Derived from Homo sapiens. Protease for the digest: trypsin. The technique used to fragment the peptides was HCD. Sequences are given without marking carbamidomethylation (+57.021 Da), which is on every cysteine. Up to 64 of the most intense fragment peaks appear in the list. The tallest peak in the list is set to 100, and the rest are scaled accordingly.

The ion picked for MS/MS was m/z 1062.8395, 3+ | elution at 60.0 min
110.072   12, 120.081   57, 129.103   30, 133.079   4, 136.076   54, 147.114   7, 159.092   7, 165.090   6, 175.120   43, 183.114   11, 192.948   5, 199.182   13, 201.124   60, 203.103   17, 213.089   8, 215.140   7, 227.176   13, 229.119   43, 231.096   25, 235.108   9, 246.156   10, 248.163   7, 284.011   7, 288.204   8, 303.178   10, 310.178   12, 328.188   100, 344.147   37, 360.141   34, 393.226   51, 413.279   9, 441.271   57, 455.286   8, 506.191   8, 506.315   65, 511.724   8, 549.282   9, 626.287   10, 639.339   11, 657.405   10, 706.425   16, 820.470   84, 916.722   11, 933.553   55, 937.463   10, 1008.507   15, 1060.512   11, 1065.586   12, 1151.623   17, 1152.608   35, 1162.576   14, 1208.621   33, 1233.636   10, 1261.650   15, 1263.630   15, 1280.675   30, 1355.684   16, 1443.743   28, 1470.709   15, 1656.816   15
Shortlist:
- VDIIISEWM(ox)GYCLFYESMLNTVIFAR (high, 90%)
Mods: oxidation on M9 | Elemental formula: C147H220N32O41S3 | Mass error: -9.7 ppm | Intensity explained: 63% | Bonds covered: 12 of 25 | Species: Homo sapiens
Ion assignments: b3+ at 328.188, y7+ at 820.470, y4+ at 506.315, int IS at 201.124, b4+ at 441.271, imm F at 120.081, y8+ at 933.553, imm Y at 136.076, y3+ at 393.226, y1+ at 175.120, int DI at 229.119, y11+ at 1280.675, y12+ at 1443.743, y10+ at 1151.623, y6+ at 706.425, y11-NH3+ at 1263.630, int II at 227.176, int II-CO at 199.182, b3-H2O+ at 310.178, int IS-H2O at 183.114, y2+ at 246.156, a4+ at 413.279, int DIII at 455.286, imm W at 159.092